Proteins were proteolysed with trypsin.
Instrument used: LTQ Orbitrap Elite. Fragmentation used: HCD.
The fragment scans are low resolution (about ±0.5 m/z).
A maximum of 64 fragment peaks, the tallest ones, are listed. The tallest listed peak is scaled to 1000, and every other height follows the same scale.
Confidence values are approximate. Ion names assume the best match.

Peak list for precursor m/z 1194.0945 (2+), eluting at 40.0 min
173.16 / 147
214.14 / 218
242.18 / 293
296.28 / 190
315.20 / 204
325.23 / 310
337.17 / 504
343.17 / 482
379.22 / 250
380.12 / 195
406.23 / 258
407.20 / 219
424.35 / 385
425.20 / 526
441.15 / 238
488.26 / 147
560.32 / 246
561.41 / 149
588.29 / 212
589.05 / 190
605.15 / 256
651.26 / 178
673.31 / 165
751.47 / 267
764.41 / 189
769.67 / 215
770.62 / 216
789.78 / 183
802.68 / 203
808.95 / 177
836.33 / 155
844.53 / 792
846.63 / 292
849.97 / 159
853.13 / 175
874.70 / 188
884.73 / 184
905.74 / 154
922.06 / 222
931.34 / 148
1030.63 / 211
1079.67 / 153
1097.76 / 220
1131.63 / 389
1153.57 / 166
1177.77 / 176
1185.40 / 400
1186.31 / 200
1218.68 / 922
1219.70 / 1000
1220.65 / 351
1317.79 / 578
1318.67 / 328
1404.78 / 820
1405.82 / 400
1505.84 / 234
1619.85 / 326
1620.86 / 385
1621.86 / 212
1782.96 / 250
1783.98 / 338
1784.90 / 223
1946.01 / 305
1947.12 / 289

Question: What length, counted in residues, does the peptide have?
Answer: The peptide has 22 residues.

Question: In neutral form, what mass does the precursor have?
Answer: 2386.174 Da, which is the difference m/z − 1.00728 multiplied by 2.

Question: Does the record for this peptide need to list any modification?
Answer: None.

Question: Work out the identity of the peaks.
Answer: y5 (560.32), y6 (673.31), y8 (844.53), y10 (1030.63), y11 (1131.63), y12 (1218.68), y13 (1317.79), y14 (1404.78), y15 (1505.84), y16 (1619.85), y17 (1782.96), y18 (1946.01), b2 (242.18), b3 (343.17), b3-H2O (325.23), b4-H2O (424.35), b4-NH3 (425.20), b5-NH3 (588.29), b6-NH3 (751.47), a2 (214.14), a3 (315.20), precursor-H2O(2+) (1185.40), y13 13C (1318.67), y14 13C (1405.82), y16 13C (1620.86), y17 13C (1783.98), y18 13C (1947.12)

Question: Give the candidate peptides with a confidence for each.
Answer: QLTVYYNTSVSTADGNINGTIR
Certainty: 0.99
Next best: n/a

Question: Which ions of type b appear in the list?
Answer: b2 and b3.

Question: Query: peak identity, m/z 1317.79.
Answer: The identity of the m/z 1317.79 peak is y13: the last 13 residues (VSTADGNINGTIR), charge 1+.

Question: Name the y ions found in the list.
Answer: y5, y6, y8, y10, y11, y12, y13, y14, y15, y16, y17 and y18.

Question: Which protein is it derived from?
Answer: cellulase (Ccel_2530, B8I693, Ruminiclostridium cellulolyticum), residues 294 to 315.